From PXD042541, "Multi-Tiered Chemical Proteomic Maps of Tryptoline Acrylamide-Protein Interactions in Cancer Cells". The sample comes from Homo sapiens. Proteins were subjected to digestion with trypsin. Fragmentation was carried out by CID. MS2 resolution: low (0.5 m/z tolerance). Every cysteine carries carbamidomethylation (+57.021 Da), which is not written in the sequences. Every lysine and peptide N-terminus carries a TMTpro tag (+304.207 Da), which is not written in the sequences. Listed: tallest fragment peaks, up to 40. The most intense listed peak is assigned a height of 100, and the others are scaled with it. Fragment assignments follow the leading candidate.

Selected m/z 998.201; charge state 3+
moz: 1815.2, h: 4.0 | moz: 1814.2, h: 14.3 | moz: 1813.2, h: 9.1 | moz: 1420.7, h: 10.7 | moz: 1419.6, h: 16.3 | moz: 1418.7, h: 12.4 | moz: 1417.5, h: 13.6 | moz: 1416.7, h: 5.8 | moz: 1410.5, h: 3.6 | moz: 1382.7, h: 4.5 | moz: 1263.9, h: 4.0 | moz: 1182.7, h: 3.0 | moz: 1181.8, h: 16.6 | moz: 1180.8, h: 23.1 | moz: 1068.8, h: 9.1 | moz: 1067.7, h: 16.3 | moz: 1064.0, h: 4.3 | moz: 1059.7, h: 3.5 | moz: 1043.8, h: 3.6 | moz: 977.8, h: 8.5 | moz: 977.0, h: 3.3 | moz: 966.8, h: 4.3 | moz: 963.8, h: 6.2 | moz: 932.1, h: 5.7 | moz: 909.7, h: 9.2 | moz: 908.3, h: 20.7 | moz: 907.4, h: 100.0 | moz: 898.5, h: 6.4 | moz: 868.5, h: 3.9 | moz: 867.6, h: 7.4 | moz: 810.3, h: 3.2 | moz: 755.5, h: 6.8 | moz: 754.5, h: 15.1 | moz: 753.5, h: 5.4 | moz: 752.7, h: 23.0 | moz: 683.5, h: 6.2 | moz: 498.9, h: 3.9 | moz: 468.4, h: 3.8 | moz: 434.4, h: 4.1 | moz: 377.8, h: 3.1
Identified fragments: 752.7 y10²⁺, 810.3 y11²⁺ +D, 1813.2 y13 +PP, 907.4 y13²⁺, 963.8 y14²⁺ +L, 1064.0 y16²⁺ +EA, 468.4 b1 +Y, 683.5 b3 +SQ, 754.5 b4 +A, 377.8 b4²⁺, 867.6 b5 +I, 434.4 b5²⁺, 498.9 b6²⁺ +E, 1067.7 b7 +A, 1180.8 b8 +L, 755.5 b4 isotope, 868.5 b5 isotope, 1068.8 b7 isotope, 1181.8 b8 isotope
Top hit: YSQAIEALPPDKYGQNESFAR, 90%
Modified residues: only the fixed ones
Chemical formula: C122[13C]14H208N30[15N]4O41
Explained intensity: 62%
Bonds covered: 9 of 20
Source protein: Dual specificity protein kinase TTK (TTK, P33981)
Position in protein: 91-111
Species: Homo sapiens
Observed mass: 2991.581 Da
Stretches of unproven order: S2-Q3, K12-R21